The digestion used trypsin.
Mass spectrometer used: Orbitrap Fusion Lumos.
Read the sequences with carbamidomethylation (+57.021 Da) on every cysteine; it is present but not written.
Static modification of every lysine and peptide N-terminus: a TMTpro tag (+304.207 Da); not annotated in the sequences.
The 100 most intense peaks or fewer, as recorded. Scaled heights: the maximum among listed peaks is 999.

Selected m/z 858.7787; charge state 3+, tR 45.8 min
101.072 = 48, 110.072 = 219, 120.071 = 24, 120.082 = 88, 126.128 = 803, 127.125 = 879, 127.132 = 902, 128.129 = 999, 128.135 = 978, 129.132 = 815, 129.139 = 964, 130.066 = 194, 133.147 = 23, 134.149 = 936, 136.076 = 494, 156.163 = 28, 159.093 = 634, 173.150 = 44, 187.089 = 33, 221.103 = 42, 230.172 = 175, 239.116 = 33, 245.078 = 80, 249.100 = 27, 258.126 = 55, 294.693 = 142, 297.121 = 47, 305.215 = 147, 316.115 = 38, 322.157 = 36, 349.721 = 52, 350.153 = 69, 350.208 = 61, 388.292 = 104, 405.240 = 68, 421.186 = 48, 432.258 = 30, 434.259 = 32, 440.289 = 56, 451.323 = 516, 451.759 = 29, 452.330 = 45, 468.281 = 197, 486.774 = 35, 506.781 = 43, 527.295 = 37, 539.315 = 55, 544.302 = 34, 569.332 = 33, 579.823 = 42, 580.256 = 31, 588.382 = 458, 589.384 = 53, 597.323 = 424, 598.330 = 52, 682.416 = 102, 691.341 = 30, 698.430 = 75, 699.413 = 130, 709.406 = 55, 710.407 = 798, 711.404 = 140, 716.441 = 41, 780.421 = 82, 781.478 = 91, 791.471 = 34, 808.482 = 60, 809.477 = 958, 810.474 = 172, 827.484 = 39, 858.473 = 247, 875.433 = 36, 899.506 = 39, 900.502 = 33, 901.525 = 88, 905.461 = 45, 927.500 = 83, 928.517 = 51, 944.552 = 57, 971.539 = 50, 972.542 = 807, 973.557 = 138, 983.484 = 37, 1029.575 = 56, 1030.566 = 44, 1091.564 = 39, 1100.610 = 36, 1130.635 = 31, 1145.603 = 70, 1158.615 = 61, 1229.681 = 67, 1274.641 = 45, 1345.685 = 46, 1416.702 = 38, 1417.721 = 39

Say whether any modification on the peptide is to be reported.
No reportable modification.

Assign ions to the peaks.
128.129 reporter | 128.135 reporter | 129.139 reporter | 809.477 b4 | 134.149 reporter | 127.132 reporter | 127.125 reporter | 129.132 reporter | 972.542 b5 | 126.128 reporter | 710.407 b3 | 159.093 W immonium | 451.323 y1 | 136.076 Y immonium | 588.382 y2 | 597.323 b2 | 110.072 H immonium | 468.281 b1 | 810.474 b4 isotope | 305.215 whole tag | 294.693 y2 2+ | 711.404 b3 isotope | 699.413 y3-NH3 | 682.416 a3 | 781.478 a4 | 901.525 y5 | 245.078 internal ED | 698.430 y3-H2O | 1145.603 y7 | 350.153 internal YW | 1158.615 b6 | 350.208 y3-NH3 2+ | 944.552 a5 | 440.289 a1 | 258.126 internal WA | 589.384 y2 isotope | 598.330 b2 isotope | 101.072 Q immonium | 421.186 internal YWA | 1345.685 y9 | 1274.641 y8 | 452.330 y1 isotope | 506.781 y6-H2O 2+ | 716.441 y3 | 316.115 internal AED | 1416.702 y10 | 322.157 internal YW-CO | 791.471 b4-H2O | 569.332 a2 | 133.147 reporter

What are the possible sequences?
YELVYWAAEDEGQQHK
Conf.: 99%

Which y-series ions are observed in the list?
y1, y2, y3, y5, y7, y8, y9 and y10.

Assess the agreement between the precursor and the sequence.
Compared with the calculated m/z (858.7755), the error amounts to +3.7 ppm.

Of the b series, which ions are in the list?
b1, b2, b3, b4, b5 and b6.